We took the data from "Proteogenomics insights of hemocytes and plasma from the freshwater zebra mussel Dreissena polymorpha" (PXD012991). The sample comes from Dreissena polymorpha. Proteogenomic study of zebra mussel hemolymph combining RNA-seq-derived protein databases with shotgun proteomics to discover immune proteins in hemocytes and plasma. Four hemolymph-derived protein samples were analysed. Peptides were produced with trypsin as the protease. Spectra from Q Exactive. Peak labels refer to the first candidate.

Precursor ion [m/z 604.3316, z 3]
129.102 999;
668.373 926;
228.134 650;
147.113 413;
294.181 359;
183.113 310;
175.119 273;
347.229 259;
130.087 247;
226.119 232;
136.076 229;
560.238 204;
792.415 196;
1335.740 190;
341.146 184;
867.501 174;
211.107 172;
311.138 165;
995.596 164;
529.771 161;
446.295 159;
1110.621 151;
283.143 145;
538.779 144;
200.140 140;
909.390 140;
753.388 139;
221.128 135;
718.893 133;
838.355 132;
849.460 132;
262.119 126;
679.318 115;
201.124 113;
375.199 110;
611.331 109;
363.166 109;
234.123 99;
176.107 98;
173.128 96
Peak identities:
129.102 → y_1-H2O
668.373 → y_12 2+
228.134 → b_2
147.113 → y_1
183.113 → SI-H2O internal
347.229 → y_3
130.087 → y_1-NH3
226.119 → PQ internal
792.415 → y_14 2+
1335.740 → y_12
341.146 → PQD internal
867.501 → y_8
211.107 → b_2-NH3
995.596 → y_9
446.295 → y_4
1110.621 → y_10
200.140 → a_2
718.893 → y_13 2+
849.460 → y_15 2+
262.119 → NF internal
201.124 → SI internal
375.199 → b_3
611.331 → y_11-NH3 2+
363.166 → NFT internal
234.123 → NF-CO internal
173.128 → SI-CO internal
Peptide candidates: {"INFTPQDKGNHIVSIK": "confident, 99%"}
Modifications: none | Molecular formula: C81H131N23O24 | Bonds covered: 10 of 15 | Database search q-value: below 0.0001 | Order not fixed by the main ion series: P5-Q6, G9-I12, S14-I15